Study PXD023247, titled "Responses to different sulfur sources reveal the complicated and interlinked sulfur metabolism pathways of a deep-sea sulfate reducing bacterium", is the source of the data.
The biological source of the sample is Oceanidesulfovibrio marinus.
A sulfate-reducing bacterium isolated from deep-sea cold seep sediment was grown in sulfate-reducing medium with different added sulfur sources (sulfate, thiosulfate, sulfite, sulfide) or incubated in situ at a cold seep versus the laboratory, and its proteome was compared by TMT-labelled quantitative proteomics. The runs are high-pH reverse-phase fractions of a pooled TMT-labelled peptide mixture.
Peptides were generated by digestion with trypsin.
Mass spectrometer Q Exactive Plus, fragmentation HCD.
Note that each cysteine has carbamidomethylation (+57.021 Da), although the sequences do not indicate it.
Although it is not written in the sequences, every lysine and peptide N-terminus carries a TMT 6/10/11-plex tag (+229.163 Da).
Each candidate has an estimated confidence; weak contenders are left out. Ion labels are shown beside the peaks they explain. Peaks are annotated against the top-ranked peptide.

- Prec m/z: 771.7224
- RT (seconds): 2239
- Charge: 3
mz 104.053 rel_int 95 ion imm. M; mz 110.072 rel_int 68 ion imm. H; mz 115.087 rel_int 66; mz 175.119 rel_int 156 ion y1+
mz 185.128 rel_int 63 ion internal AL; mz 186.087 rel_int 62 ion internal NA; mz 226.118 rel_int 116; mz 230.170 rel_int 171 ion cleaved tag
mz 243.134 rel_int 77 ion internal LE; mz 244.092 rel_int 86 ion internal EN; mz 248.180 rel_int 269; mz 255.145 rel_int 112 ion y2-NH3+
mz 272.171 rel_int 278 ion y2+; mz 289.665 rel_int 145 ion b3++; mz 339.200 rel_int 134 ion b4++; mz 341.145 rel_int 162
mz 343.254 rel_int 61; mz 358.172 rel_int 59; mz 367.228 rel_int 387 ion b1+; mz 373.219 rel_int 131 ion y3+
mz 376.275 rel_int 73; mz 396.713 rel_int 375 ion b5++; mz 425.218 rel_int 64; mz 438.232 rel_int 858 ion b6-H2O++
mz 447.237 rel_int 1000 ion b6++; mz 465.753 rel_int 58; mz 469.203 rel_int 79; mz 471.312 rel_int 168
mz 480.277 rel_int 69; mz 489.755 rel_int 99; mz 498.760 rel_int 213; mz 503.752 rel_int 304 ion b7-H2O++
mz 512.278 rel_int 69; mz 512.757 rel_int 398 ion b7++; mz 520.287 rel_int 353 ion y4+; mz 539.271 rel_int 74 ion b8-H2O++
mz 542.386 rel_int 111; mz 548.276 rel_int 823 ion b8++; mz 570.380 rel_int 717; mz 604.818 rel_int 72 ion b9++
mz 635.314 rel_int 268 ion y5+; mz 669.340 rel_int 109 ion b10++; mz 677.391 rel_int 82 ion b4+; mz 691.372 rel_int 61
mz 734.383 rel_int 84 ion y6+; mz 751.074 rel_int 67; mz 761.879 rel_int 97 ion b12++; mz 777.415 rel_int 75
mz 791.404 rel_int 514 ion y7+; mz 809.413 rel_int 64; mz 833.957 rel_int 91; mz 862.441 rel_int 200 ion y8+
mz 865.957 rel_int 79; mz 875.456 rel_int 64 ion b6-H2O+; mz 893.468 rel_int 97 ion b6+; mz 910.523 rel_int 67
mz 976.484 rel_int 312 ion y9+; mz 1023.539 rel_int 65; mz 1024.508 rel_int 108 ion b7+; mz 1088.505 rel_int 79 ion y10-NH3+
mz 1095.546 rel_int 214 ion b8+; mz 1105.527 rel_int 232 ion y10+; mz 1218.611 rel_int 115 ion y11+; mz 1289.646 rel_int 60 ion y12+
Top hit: HPNVDTMALENAGVDFTPR
Assignment confidence: confident, 99%
Modifications: only the fixed ones; Monoisotopic mass: 2312.1422 Da; Intensity explained: 75%; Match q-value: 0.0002